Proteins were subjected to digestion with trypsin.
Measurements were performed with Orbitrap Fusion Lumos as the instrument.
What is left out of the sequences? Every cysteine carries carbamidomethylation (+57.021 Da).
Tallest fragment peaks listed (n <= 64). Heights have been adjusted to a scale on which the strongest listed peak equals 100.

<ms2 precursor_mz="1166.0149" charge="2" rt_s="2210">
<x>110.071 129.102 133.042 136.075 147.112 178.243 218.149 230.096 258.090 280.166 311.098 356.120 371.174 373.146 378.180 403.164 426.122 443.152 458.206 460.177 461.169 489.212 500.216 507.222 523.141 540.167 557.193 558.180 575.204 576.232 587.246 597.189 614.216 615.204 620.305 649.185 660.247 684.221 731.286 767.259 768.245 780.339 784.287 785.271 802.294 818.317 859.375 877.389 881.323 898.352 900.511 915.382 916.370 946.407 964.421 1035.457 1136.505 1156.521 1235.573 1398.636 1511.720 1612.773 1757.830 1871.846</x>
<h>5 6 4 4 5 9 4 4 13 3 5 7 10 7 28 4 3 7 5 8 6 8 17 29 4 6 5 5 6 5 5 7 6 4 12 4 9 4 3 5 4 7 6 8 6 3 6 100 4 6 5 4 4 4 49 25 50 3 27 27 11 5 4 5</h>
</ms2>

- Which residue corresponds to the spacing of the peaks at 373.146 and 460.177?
  gap=87.031; residue=serine (S); residue mass=87.032

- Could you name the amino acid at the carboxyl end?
  K = lysine.

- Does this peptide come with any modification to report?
  Negative.

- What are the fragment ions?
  {"y1-H2O": 129.102, "imm C(cam)": 133.042, "imm Y": 136.075, "y1": 147.112, "y2": 218.149, "PC-CO internal": 230.096, "PC internal": 258.090, "b4-NH3": 356.120, "PCI internal": 371.174, "b4": 373.146, "y3": 378.180, "CIE internal": 403.164, "b5-NH3": 443.152, "SPCI internal": 458.206, "b5": 460.177, "y4-H2O": 489.212, "PCIE internal": 500.216, "y4": 507.222, "b6-H2O": 557.193, "b6-NH3": 558.180, "b6": 575.204, "b7-H2O": 614.216, "b7-NH3": 615.204, "y5": 620.305, "PCIEC internal": 660.247, "PCIECA internal": 731.286, "y6": 780.339, "b9-H2O": 802.294, "y7-H2O": 859.375, "y7": 877.389, "b10-H2O": 915.382, "b10-NH3": 916.370, "y8-H2O": 946.407, "y8": 964.421, "y9": 1035.457, "y10": 1136.505, "y11": 1235.573, "y12": 1398.636, "y13": 1511.720, "y14": 1612.773, "y17": 1871.846}

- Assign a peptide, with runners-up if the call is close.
  SGNNSDGSTLYVTASPCIECAK - 0.99

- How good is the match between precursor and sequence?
  Theoretical m/z 1166.0150; mass error -0.1 ppm.

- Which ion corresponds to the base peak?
  m/z 877.389, ion y7, the last 7 residues (PCIECAK), charge 1+.